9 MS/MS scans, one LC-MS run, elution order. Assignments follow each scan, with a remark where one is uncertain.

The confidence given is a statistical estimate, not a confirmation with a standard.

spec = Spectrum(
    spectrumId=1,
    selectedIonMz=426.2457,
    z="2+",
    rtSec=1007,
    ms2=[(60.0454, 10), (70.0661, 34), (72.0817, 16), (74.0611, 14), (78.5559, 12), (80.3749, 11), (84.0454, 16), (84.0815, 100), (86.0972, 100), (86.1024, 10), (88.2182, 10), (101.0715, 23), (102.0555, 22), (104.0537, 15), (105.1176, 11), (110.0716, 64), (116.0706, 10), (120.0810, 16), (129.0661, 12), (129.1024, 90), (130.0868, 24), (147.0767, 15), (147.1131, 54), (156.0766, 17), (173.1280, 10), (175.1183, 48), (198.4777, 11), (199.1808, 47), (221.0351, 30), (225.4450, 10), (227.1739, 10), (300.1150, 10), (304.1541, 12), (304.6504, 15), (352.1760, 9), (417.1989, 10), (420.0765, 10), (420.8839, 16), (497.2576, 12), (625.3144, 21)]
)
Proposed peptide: unknown

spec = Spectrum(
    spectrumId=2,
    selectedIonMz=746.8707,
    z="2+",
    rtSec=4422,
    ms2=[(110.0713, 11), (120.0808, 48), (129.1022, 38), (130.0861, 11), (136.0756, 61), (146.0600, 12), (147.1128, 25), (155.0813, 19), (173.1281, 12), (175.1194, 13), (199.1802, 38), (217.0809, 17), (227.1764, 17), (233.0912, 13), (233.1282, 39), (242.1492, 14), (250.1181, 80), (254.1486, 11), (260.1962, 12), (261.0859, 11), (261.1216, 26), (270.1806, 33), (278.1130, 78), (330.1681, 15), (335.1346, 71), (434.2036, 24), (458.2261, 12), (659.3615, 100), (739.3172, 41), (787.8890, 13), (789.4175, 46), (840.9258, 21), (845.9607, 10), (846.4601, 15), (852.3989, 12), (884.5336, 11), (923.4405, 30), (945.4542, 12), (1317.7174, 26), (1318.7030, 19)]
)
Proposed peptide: VTMADRAAAERACK (confidence 60%); alternatively none of these (confidence 40%)
Fragment assignments: 250.12 [y2] | 129.10 [y1-H2O] | 147.11 [y1] | 233.09 [y2-NH3] | 173.13 [a2] | 130.09 [y1-NH3]

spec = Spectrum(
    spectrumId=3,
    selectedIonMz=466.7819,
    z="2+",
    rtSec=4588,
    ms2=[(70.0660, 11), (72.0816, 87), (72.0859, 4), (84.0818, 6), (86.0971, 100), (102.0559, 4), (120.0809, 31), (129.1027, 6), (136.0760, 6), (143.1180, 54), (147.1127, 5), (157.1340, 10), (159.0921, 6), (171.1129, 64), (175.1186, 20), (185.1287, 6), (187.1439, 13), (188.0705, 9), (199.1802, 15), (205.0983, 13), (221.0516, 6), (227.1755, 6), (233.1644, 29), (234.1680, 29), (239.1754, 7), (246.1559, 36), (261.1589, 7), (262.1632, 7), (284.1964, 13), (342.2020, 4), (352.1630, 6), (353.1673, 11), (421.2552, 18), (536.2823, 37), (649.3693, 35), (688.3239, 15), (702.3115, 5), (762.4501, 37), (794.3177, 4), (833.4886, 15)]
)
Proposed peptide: VALLDVFR (confidence 95%)
Calculated mass: 931.5491 Da
Precursor mass error: +0.2 ppm
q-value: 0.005
Fragment assignments: 86.10 [imm(L/I)] | 72.08 [imm(V)] | 171.11 [b2] | 143.12 [a2] | 536.28 [y4] | 762.45 [y6] | 649.37 [y5] | 120.08 [imm(F)] | 175.12 [y1] | 421.26 [y3] | 833.49 [y7] | 199.18 [internal LL-CO] | 284.20 [b3] | 157.13 [internal AL-CO] | 185.13 [internal AL] | 227.18 [internal LL] | 342.20 [internal LLD]

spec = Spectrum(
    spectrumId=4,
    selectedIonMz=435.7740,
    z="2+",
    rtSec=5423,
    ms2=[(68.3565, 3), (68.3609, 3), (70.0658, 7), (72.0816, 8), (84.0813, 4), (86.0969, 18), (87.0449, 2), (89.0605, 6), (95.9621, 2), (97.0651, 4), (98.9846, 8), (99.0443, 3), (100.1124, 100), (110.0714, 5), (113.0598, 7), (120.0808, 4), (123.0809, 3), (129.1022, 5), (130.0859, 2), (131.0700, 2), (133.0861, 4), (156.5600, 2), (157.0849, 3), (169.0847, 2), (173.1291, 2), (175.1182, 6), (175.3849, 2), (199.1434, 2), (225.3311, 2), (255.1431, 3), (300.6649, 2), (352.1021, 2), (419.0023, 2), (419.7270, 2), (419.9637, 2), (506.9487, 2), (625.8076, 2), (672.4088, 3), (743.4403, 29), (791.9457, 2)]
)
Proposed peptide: no reliable match

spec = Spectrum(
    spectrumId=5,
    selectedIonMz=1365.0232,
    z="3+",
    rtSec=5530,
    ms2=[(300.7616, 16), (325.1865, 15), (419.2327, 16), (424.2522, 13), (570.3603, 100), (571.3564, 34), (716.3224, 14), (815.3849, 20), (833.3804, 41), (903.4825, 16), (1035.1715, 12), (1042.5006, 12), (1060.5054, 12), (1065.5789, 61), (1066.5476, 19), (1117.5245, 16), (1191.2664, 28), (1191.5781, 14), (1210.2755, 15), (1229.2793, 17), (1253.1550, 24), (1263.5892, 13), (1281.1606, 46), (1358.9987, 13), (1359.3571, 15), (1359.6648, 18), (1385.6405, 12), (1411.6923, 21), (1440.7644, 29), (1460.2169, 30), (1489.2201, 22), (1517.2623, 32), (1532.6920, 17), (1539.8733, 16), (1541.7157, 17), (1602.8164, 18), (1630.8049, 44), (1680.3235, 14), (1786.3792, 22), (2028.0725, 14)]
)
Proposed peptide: no peptide assigned

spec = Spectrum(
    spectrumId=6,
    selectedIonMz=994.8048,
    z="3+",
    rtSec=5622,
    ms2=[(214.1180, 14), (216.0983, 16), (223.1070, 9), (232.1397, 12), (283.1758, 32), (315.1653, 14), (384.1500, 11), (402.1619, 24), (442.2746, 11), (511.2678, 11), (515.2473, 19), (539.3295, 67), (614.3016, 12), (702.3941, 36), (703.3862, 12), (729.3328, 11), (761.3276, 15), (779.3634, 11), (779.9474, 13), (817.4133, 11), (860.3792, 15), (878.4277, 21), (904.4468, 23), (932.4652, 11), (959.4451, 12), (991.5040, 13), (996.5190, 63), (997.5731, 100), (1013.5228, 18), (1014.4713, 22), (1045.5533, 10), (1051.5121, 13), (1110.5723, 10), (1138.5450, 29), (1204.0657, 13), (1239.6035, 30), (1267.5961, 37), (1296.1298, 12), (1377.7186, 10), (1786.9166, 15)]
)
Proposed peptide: no confident match

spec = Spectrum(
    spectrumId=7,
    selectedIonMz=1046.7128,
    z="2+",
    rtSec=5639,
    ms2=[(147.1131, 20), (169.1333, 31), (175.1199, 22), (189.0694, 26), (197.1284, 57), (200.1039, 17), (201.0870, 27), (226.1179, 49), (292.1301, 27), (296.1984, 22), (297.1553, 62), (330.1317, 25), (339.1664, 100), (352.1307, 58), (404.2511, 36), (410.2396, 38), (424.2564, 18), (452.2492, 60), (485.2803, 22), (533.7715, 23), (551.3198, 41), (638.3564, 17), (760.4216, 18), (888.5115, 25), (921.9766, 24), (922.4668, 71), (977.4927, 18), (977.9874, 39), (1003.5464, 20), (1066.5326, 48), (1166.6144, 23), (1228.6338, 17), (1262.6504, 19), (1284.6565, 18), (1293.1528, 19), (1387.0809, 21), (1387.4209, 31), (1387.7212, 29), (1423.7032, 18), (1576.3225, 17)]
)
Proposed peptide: unassigned

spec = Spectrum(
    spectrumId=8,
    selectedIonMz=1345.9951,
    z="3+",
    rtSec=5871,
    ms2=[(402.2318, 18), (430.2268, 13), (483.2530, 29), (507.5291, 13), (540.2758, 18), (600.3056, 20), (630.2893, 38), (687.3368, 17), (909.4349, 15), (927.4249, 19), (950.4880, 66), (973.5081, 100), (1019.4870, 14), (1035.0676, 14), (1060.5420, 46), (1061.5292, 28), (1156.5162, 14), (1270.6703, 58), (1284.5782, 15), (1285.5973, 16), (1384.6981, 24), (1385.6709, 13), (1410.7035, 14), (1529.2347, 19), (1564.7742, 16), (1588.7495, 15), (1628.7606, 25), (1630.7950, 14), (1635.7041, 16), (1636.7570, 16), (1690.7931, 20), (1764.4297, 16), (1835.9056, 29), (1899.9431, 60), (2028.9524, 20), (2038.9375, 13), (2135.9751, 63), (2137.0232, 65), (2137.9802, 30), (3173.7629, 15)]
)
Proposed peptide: none found

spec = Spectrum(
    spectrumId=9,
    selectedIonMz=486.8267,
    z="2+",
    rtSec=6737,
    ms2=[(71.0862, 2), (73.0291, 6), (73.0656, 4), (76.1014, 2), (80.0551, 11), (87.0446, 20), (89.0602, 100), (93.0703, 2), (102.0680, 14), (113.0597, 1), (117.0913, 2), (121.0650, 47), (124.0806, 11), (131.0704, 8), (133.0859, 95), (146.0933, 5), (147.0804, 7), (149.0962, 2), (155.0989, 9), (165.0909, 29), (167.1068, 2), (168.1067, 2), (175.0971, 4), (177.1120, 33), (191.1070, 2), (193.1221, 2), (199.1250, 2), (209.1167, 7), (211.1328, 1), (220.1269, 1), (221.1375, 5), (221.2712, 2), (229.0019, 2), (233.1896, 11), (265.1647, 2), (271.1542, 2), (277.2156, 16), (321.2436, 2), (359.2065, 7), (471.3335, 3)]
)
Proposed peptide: no confident match

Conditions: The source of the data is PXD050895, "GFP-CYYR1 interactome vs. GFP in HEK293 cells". The sample was sourced from Homo sapiens. GFP-Trap pull-down from transfected HEK293 lysates, on-bead trypsin/LysC digestion, C18 StageTip desalting; nanoLC (50 cm C18, 91 min gradient) on Q Exactive HF-X, data-dependent top-20 HCD, label-free quantification. Conditions of this sample: strain: HEK293; material: cell lysate; extract: GFP-Trap affinity pull-down. The digesting enzyme was trypsin. Spectra from Q Exactive HF-X, fragmentation method HCD.